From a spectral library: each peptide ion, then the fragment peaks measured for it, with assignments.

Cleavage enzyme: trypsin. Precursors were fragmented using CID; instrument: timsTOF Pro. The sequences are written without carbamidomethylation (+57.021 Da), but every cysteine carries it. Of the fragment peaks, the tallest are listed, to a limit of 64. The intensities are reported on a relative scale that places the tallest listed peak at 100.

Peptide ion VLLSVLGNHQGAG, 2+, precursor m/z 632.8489
m/z: 213.156, h: 4, ann: b2 / m/z: 301.107, h: 8 / m/z: 368.663, h: 5 / m/z: 377.185, h: 5, ann: y8²⁺ / m/z: 381.244, h: 5 / m/z: 385.140, h: 5 / m/z: 395.264, h: 23, ann: b4-H2O / m/z: 406.164, h: 5 / m/z: 413.270, h: 15, ann: b4 / m/z: 425.312, h: 5 /
m/z: 437.197, h: 5 / m/z: 452.134, h: 5 / m/z: 452.717, h: 5 / m/z: 466.331, h: 8 / m/z: 469.214, h: 6, ann: y5 / m/z: 488.226, h: 6 / m/z: 494.200, h: 5 / m/z: 494.239, h: 8 / m/z: 494.330, h: 19, ann: b5-H2O / m/z: 512.340, h: 26, ann: b5 /
m/z: 517.772, h: 5, ann: y11-H2O²⁺ / m/z: 526.373, h: 5 / m/z: 526.768, h: 7, ann: y11²⁺ / m/z: 528.774, h: 7 / m/z: 550.274, h: 4 / m/z: 565.243, h: 7 / m/z: 574.313, h: 8, ann: y12-H2O²⁺ / m/z: 576.212, h: 5 / m/z: 583.317, h: 5, ann: y12²⁺ / m/z: 585.260, h: 5 /
m/z: 587.993, h: 7 / m/z: 595.325, h: 10, ann: b12²⁺ / m/z: 597.440, h: 15 / m/z: 597.819, h: 6 / m/z: 603.492, h: 7 / m/z: 607.418, h: 6, ann: b6-H2O / m/z: 614.643, h: 5 / m/z: 614.782, h: 6 / m/z: 616.295, h: 5 / m/z: 620.231, h: 6 /
m/z: 624.249, h: 4 / m/z: 624.810, h: 9 / m/z: 634.755, h: 5 / m/z: 634.788, h: 8 / m/z: 640.279, h: 100, ann: y7 / m/z: 640.303, h: 8 / m/z: 690.350, h: 7 / m/z: 691.702, h: 10 / m/z: 736.337, h: 6, ann: y8-NH3 / m/z: 736.377, h: 7 /
m/z: 749.424, h: 5 / m/z: 753.358, h: 93, ann: y8 / m/z: 753.486, h: 5 / m/z: 788.445, h: 6 / m/z: 835.404, h: 5, ann: y9-NH3 / m/z: 849.463, h: 5 / m/z: 852.422, h: 24, ann: y9 / m/z: 906.461, h: 6 / m/z: 939.460, h: 84, ann: y10 / m/z: 940.443, h: 5 /
m/z: 977.515, h: 7 / m/z: 1052.549, h: 68, ann: y11 / m/z: 1052.585, h: 7 / m/z: 1054.532, h: 11
How sure: 0.99